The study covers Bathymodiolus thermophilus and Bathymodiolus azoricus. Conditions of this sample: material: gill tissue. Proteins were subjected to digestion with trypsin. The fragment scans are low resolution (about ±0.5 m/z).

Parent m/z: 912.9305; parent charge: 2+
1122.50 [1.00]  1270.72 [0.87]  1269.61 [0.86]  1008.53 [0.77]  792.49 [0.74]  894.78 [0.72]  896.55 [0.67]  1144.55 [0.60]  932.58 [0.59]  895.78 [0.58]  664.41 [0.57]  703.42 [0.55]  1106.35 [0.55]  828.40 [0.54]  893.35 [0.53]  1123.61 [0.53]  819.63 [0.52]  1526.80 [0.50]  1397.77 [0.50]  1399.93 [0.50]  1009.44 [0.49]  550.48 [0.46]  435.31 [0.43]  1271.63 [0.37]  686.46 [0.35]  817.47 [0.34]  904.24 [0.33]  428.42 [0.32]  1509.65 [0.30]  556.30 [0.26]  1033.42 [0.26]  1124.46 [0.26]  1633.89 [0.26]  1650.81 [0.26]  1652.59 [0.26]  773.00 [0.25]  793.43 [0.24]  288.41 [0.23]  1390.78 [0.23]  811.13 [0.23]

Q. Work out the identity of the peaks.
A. 1122.50 [y9]; 1269.61 [y10]; 1008.53 [y8]; 792.49 [y6]; 1144.55 [b10-NH3]; 932.58 [b8]; 664.41 [y5]; 703.42 [b6]; 893.35 [y7]; 1123.61 [y9 isotope]; 1526.80 [y12]; 1397.77 [y11]; 1009.44 [y8 isotope]; 550.48 [y4]; 435.31 [y3]; 686.46 [b6-NH3]; 817.47 [b7]; 904.24 [p-H2O 2+]; 428.42 [b4]; 556.30 [b5]; 1033.42 [b9]; 1633.89 [b14-NH3]; 1650.81 [b14]; 793.43 [y6 isotope]; 288.41 [y2]; 1390.78 [b12]

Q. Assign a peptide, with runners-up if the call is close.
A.
- GLQEQFNDTQNDFIR [99%]

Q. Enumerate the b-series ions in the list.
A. b4, b5, b6, b7, b8, b9, b12 and b14.

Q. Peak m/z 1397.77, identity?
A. The m/z 1397.77 peak is y11, meaning the last 11 residues (QFNDTQNDFIR), charge 1+.

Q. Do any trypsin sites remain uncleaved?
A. None.

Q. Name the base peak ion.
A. m/z 1122.50 corresponds to y9, i.e. the last 9 residues (NDTQNDFIR), charge 1+.